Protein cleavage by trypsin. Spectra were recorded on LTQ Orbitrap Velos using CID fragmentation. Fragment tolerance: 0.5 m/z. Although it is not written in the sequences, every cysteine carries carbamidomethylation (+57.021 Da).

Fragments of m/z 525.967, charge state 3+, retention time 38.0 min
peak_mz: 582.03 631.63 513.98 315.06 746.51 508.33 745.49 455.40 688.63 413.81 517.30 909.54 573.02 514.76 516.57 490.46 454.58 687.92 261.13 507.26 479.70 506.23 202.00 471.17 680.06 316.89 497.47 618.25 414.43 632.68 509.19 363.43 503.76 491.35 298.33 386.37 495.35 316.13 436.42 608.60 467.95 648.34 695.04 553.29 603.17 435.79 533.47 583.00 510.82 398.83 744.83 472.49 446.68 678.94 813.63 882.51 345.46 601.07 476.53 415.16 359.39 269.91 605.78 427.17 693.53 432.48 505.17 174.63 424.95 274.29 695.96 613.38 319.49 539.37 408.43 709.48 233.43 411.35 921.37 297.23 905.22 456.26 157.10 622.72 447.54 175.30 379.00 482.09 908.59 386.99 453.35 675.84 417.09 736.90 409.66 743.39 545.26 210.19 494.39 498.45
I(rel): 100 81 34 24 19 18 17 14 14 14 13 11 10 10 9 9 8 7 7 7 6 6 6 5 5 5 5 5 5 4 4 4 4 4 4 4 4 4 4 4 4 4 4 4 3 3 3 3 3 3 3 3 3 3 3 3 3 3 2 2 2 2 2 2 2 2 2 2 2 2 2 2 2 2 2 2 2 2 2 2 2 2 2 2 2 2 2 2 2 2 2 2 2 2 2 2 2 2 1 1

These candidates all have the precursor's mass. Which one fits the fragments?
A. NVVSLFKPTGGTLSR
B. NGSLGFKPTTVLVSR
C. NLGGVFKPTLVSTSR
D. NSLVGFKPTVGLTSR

D, i.e. NSLVGFKPTVGLTSR.

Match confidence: 0.99
Assignments: b2 202.00, b3 315.06, b5 471.17, y9++ 479.70, y10++ 553.29, y11++ 582.03, b6 618.25, y12++ 631.63, y13++ 687.92